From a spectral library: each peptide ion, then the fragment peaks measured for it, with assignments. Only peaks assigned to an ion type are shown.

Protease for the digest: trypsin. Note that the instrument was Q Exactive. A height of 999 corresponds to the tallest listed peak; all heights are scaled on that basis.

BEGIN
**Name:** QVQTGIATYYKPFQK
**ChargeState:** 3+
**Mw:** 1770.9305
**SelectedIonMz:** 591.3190
1) 101.07/626 (a(1))
2) 120.08/133 (immonium F)
3) 129.10/810 (y(1)-H2O)
4) 130.09/254 (y(1)-NH3)
5) 136.08/893 (immonium Y)
6) 138.09/107 (y(2)++)
7) 147.11/105 (y(1))
8) 159.08/73 (int(TG))
9) 173.09/77 (int(AT))
10) 200.14/428 (a(2))
11) 210.12/111 (b(2)-H2O)
12) 211.11/128 (b(2)-NH3)
13) 212.10/41 (int(QT-H2O))
14) 217.13/131 (int(PF-CO))
15) 228.14/127 (b(2))
16) 230.11/86 (int(QT))
17) 237.12/92 (int(TY-CO))
18) 245.13/94 (int(PF))
19) 258.15/293 (y(2)-NH3)
20) 265.12/64 (int(TY))
21) 275.17/90 (y(2))
22) 373.19/276 (int(PFQ))
23) 496.25/321 (b(5)-H2O)
24) 502.26/75 (y(4)-NH3)
25) 519.29/999 (y(4))
26) 609.33/135 (b(6)-H2O)
27) 647.39/135 (y(5))
28) 680.37/86 (b(7)-H2O)
29) 810.45/120 (y(6))
30) 973.51/113 (y(7))
31) 1074.57/86 (y(8))
END
Match probability: 99%

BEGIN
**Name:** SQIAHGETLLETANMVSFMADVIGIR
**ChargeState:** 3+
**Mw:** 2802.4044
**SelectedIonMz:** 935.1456
1) 101.07/85 (immonium Q)
2) 102.06/60 (immonium E)
3) 104.05/72 (immonium M)
4) 175.12/103 (y(1))
5) 215.14/108 (int(TL))
6) 216.10/65 (b(2))
7) 329.18/66 (b(3))
8) 345.23/112 (y(3))
9) 458.31/98 (y(4))
10) 557.38/465 (y(5))
11) 672.40/81 (y(6))
12) 743.44/106 (y(7))
13) 824.39/148 (b(8))
14) 874.48/233 (y(8))
15) 919.46/80 (b(9)-H2O)
16) 937.47/278 (b(9))
17) 1050.56/130 (b(10))
18) 1108.59/999 (y(10))
19) 1179.61/183 (b(11))
20) 1207.64/241 (y(11))
END
Match probability: 99%